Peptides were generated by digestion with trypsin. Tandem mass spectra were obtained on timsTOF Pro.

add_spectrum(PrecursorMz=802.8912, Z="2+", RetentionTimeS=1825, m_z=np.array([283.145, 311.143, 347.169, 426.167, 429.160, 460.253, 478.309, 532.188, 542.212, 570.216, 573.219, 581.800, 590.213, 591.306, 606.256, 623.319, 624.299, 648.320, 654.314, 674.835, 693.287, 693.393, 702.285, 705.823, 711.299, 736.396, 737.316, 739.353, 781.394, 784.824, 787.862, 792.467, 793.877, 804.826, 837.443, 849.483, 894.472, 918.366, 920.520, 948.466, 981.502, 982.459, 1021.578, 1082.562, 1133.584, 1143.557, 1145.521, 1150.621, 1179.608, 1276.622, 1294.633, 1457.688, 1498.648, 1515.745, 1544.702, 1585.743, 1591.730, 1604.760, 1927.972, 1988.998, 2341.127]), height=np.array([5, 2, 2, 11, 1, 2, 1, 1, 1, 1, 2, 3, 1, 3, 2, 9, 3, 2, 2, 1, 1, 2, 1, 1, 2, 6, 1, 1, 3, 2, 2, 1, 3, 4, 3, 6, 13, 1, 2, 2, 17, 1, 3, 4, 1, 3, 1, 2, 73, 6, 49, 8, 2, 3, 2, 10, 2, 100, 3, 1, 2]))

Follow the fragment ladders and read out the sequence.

A precursor at m/z 802.8912 with charge 2+ means a neutral mass of 1603.768 Da.

y fragments, read from the C-terminus, starting with one water and one proton (19.018):
y 347.169: +328.151 = a stretch of undetermined residues
y 460.253: +113.084 = L/I
y 623.319: +163.066 = Y
y 736.396: +113.077 = L/I
y 837.443: +101.047 = T
y 894.472: +57.029 = G
y 981.502: +87.030 = S
y 1082.562: +101.060 = T
y 1179.608: +97.046 = P
y 1294.633: +115.025 = D
y 1457.688: +163.055 = Y
From the end of the y ladder to the whole peptide (MH+): 147.09 = F

b ladder as read from the N-terminus, with a proton (1.007) as the base:
b2 311.143: +310.136 = possibly F + Y (order not shown)
b3 426.167: +115.024 = D
b 711.299: +285.132 = possibly E + R, or V + W (order not shown)
b 982.459: +271.160 = a stretch of undetermined residues
b 1145.521: +163.062 = Y

Putting the steps together: FYDPTSGTLYL<328.151>. This is not a full sequence. Read L as L or I.

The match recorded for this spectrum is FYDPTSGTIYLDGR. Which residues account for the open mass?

328.151: DGR, 328.150 by calculation
The whole peptide comes to 1603.752 Da, against 1603.768 measured.

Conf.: 99%
Annotated peaks:
283.15	a2
311.14	b2
347.17	y3
426.17	b3
460.25	y4
581.80	y11-NH3^2
606.26	b5-H2O
623.32	y5
693.29	b6-H2O
711.30	b6
736.40	y6
793.88	precursor-H2O^2
837.44	y7
894.47	y8
981.50	y9
982.46	b9
1082.56	y10
1145.52	b10
1179.61	y11
1276.62	y12-H2O
1294.63	y12
1457.69	y13
1604.76	precursor